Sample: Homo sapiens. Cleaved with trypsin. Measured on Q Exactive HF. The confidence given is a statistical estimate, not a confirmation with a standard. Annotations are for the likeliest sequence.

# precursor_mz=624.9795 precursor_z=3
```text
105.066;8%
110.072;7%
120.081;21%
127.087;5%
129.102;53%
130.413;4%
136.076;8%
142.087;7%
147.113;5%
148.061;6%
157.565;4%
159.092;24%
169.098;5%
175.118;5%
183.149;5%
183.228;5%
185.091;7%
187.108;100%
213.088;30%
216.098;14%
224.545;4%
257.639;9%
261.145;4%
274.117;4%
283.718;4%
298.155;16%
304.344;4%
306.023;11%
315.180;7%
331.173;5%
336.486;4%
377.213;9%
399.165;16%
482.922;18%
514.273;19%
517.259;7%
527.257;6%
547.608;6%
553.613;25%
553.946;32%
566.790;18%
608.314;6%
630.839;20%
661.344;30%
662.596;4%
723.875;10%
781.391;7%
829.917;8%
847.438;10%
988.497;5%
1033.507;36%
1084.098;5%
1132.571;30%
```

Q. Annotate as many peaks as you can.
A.
175.12: y1
377.21: y3
514.27: y4
257.64: y4^2
661.34: y5
331.17: y5^2
847.44: y7
1033.51: y9
517.26: y9^2
1132.57: y10
566.79: y10^2
630.84: y11^2
723.88: y12^2
781.39: y13^2
829.92: y14^2
553.61: y14^3
187.11: a2
185.09: PD-28 internal
213.09: PD internal
315.18: WK internal
399.17: PDW internal
527.26: PDWK internal
110.07: imm H
120.08: imm F
159.09: imm W
553.95: y14^3 isotope

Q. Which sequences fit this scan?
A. DVPDWKVGESVFHTTR [0.99]